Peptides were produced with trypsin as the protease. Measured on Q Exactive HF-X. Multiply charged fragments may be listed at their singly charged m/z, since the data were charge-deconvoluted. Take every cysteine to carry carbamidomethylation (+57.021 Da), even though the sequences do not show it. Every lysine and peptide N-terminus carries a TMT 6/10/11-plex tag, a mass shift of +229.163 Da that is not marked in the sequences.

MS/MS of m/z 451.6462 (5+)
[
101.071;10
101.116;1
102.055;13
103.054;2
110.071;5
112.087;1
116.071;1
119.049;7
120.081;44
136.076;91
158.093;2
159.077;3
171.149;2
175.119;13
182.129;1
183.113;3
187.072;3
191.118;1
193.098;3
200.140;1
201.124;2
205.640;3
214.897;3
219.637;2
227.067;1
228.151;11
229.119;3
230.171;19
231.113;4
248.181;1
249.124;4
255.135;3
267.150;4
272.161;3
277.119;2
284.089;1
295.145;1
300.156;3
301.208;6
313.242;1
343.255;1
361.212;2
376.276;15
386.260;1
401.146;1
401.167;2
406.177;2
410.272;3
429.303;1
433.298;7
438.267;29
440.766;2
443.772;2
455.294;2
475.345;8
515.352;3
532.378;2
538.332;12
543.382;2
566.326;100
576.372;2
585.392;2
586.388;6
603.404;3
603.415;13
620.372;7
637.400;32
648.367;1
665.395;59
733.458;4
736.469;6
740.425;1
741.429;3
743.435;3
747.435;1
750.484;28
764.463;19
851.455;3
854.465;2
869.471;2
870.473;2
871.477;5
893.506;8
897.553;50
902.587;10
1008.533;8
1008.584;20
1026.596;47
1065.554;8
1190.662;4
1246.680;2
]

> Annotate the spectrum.
175.119  y1 +R
532.378  y2 +K
603.415  y3 +A
750.484  y4 +F
897.553  y5 +F
1026.596  y6 +E
1246.680  y8 +GY
301.208  b1 +A
438.267  b2 +H
219.637  b2(2+)
566.326  b3 +Q
665.395  b4 +V
764.463  b5 +V
893.506  b6 +E
1008.533  b7 +D
1065.554  b8 +G
158.093  y1-17
515.352  y2-17
586.388  y3-17
733.458  y4-17
440.766  y5-17(2+)
1008.584  y6-18
648.367  b4-17
747.435  b5-17
410.272  a2
538.332  a3
637.400  a4
736.469  a5
201.124  internal VE-28
229.119  internal VE
249.124  internal EF-28
267.150  internal FF-28
277.119  internal EF
295.145  internal FF
401.167  internal VEDG
429.303  internal AK
576.372  internal FAK
101.071  imm(Q)
102.055  imm(E)
110.071  imm(H)
112.087  imm(R-17)
120.081  imm(F)
136.076  imm(Y)
230.171  cleaved tag

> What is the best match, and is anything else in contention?
AHQVVEDGYEFFAKR, 99%

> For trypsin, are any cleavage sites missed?
1 found, after K14.

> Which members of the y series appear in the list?
y1, y2, y3, y4, y5, y6 and y8.

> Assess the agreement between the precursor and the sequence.
The calculated m/z equals 451.6462; accordingly, the error equals -0.1 ppm.

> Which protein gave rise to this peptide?
Serine/threonine-protein phosphatase PP1-alpha catalytic subunit (PPP1CA, P62136), residues 247 to 261; number of other genes with the same peptide: 2.